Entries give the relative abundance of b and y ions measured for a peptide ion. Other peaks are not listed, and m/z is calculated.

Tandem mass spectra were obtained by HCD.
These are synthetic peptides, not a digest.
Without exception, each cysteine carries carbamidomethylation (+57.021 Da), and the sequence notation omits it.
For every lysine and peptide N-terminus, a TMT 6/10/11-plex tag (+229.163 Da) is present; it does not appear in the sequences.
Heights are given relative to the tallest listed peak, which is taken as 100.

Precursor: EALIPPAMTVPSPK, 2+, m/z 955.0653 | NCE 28
359.213 4 b1+
376.276 1 y1+
430.250 7 b2+
473.328 14 y2+
543.334 36 b3+
627.360 29 y10++
656.418 100 b4+
657.413 52 y4+
753.471 2 b5+
756.482 2 y5+
857.529 2 y6+
988.570 1 y7+
1156.660 2 y9+
1252.717 4 b10+
1253.713 38 y10+
1366.797 1 y11+

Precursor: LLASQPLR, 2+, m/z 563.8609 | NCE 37
175.119 86 y1+
288.203 1 y2+
343.254 60 b1+
385.256 23 y3+
456.338 38 b2+
513.314 6 y4+
527.375 46 b3+
600.346 17 y5+
614.407 43 b4+
671.383 38 y6+
742.466 100 b5+
784.468 74 y7+
839.519 6 b6+
952.603 22 b7+

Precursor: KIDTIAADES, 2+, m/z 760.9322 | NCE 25
235.092 2 y2+
350.119 2 y3+
421.157 1 y4+
492.194 4 y5+
515.339 22 b5++
550.858 30 b6++
586.376 37 b7++
587.428 2 b1+
643.890 94 b8++
700.512 2 b2+
706.325 5 y7+
708.411 100 b9++
815.539 8 b3+
1029.671 5 b5+
1100.708 4 b6+
1171.745 2 b7+
1286.772 2 b8+

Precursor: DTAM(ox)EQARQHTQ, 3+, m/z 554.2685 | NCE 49
147.076 92 y1+
248.124 36 y2+
257.124 2 y4++
335.175 1 y5++
345.197 72 b1+
385.183 6 y3+
446.245 89 b2+
517.282 100 b3+
574.782 6 b8++
638.811 1 b9++
664.317 6 b4+
669.343 3 y5+
740.380 6 y6+
793.360 2 b5+
868.438 3 y7+
997.481 1 y8+

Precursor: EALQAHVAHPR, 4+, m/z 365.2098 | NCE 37
136.589 4 y2++
175.119 29 y1+
205.119 3 y3++
239.470 1 y6+++
272.172 53 y2+
358.701 12 y6++
359.213 99 b1+
394.220 2 y7++
409.231 13 y3+
430.250 100 b2+
440.248 5 b6++
480.268 59 y4+
543.334 22 b3+
579.336 49 y5+
671.393 10 b4+
716.395 8 y6+
742.430 11 b5+
787.432 2 y7+

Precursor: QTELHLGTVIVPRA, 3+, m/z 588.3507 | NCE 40
246.156 1 y2+
343.209 16 y3+
358.229 13 b1+
419.735 29 b5++
442.277 11 y4+
459.276 13 b2+
476.277 3 b6++
504.787 5 b7++
531.825 1 y10++
555.361 19 y5+
588.319 97 b3+
654.430 11 y6+
701.403 100 b4+
703.412 11 y13++
755.477 8 y7+
812.499 47 y8+
838.462 5 b5+
925.583 22 y9+
1062.642 2 y10+

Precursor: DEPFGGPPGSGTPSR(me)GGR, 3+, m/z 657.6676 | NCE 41
175.119 14 y1+
230.143 2 y4++
232.140 1 y2+
289.162 9 y3+
322.185 10 y6++
345.197 67 b1+
372.709 2 y7++
401.220 4 y8++
444.736 3 y9++
473.247 9 y10++
474.240 100 b2+
521.773 15 y11++
570.299 29 y12++
571.292 37 b3+
598.810 11 y13++
627.321 21 y14++
700.855 7 y15++
718.361 15 b4+
749.381 45 y16++
775.382 29 b5+
801.433 3 y8+
813.903 18 y17++
832.404 96 b6+
870.431 1 b16++
888.465 2 y9+
898.942 4 b17++
929.457 5 b7+
945.486 3 y10+
1026.509 12 b8+
1042.539 7 y11+
1083.531 3 b9+
1253.635 1 y14+
1328.632 2 b12+

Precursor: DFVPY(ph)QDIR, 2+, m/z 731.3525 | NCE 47
175.119 59 y1+
288.203 100 y2+
345.197 88 b1+
403.230 2 y3+
492.266 59 b2+
531.289 1 y4+
591.334 28 b3+
688.387 1 b4+
871.371 3 y6+
1117.508 2 y8+

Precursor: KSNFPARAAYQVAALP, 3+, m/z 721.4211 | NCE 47
116.071 100 y1+
229.155 11 y2+
294.218 6 b1++
337.734 4 b2++
394.755 16 b3++
468.289 23 b4++
516.816 3 b5++
552.334 8 b6++
587.428 12 b1+
630.385 12 b7++
665.903 3 b8++
701.422 17 b9++
782.954 33 b10++
788.503 10 b3+
846.983 47 b11++
896.517 6 b12++
932.036 4 b13++
935.571 7 b4+
1103.661 2 b6+
1227.684 2 y12+

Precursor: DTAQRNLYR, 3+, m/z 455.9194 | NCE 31
175.119 46 y1+
338.182 16 y2+
345.197 37 b1+
361.209 3 y5++
401.224 18 b5++
425.238 2 y6++
446.245 44 b2+
451.266 18 y3+
458.246 50 b6++
460.757 6 y7++
511.281 100 y8++
514.788 53 b7++
517.282 52 b3+
565.309 41 y4+
596.320 55 b8++
645.341 16 b4+
1028.569 2 b7+

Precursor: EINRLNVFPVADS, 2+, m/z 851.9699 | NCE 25
359.213 5 b1+
472.297 2 b2+
485.288 1 b6++
488.235 30 y5+
534.822 5 b7++
608.356 21 b8++
635.304 10 y6+
656.882 8 b9++
706.417 31 b10++
741.935 32 b11++
742.441 17 b4+
799.449 100 b12++
855.525 1 b5+
969.568 1 b6+
1068.636 6 b7+
1215.705 11 b8+
1344.727 1 y12+

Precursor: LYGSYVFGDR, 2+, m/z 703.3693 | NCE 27
175.119 100 y1+
343.254 77 b1+
347.167 5 y3+
494.236 6 y4+
506.318 20 b2+
563.339 3 b3+
650.371 10 b4+
756.367 5 y6+
813.434 17 b5+
843.400 4 y7+
900.421 14 y8+
912.503 24 b6+
1059.571 9 b7+
1116.593 4 b8+
1231.620 30 b9+

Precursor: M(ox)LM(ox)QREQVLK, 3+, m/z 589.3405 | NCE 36
376.276 61 y1+
377.206 12 b1+
489.360 100 y2+
490.290 10 b2+
501.319 10 y6++
565.348 22 y7++
588.428 44 y3+
589.797 12 b7++
638.866 11 y8++
695.408 18 y9++
716.487 25 y4+
845.529 29 y5+
1390.738 4 b9+